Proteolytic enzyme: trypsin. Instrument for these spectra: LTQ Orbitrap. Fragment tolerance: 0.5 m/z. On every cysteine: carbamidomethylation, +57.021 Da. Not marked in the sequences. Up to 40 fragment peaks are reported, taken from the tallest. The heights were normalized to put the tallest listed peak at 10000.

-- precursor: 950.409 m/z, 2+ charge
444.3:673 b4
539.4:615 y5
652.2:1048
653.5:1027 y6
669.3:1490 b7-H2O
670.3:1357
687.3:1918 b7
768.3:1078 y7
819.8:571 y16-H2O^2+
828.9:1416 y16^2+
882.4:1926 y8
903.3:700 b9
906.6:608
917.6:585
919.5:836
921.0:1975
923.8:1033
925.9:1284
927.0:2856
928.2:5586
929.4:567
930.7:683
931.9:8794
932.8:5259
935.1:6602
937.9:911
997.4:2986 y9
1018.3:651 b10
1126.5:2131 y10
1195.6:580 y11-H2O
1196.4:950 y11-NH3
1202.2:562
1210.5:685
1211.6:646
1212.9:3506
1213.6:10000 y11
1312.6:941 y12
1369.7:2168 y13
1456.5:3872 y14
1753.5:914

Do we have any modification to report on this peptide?
Yes. To report: a heavy SILAC label on K18.

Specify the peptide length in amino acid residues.
Residue count: 18.

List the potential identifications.
NEAESGVSEDNDNGSLEK[Label:13C(6)] 0.99